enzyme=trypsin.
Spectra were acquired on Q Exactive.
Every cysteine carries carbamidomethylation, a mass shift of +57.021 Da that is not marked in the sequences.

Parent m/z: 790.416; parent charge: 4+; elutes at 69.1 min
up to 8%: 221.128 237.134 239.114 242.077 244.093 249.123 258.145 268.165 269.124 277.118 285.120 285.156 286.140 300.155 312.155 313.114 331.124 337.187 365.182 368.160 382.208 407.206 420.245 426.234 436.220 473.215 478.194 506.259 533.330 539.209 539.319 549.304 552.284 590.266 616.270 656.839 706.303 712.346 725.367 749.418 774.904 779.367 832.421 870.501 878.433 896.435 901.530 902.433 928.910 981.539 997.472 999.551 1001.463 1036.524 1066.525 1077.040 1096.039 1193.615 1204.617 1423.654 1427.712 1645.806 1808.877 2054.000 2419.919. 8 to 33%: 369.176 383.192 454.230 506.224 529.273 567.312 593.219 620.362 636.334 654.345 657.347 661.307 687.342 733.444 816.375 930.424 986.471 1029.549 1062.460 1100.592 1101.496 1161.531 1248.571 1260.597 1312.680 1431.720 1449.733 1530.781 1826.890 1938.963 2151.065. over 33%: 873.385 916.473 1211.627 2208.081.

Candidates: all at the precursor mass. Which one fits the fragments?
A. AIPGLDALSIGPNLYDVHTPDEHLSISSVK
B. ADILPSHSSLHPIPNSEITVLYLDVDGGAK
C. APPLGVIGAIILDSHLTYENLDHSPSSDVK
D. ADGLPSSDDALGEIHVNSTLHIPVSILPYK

A: AIPGLDALSIGPNLYDVHTPDEHLSISSVK. For the b and y ions, the match counts are 19 for A, 2 for B, 2 for C and 2 for D.

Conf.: 95%
Alternatives: AIPGDLALSIGPNLYDVHTPDEHLSISSVK, 5%
Ions assigned (top candidate): 258.145 [internal SIG]; 268.165 [internal IPG]; 269.124 [internal GPN]; 286.140 [internal GLD]; 300.155 [internal LDA]; 382.208 [internal IGPN]; 383.192 [internal PGLD]; 420.245 [y4]; 454.230 [internal PGLDA]; 506.224 [internal NLYD]; 533.330 [y5]; 539.319 [a6]; 549.304 [b6-H2O]; 567.312 [b6]; 620.362 [y6]; 656.839 [y12++]; 725.367 [y13++]; 733.444 [y7]; 774.904 [y14++]; 832.421 [y15++]; 870.501 [y8]; 981.539 [y9-H2O]; 999.551 [y9]; 1096.039 [y20-NH3++]; 1193.615 [y11-H2O]; 1204.617 [y22++]; 1211.627 [y11]; 1312.680 [y12]; 1431.720 [y13-H2O]; 1449.733 [y13]; 1530.781 [y14-H2O]; 1645.806 [y15-H2O]; 1808.877 [y16-H2O]; 1826.890 [y16]; 2054.000 [y18]; 2151.065 [y19]; 2208.081 [y20]
Another precursor seems to contribute: YGFLALPVVDTETR/2 at m/z 790.92, with 368.160 [b3]; 506.259 [y4]; 552.284 [b5]; 916.473 [y8]; 1029.549 [y9]; 1100.592 [y10]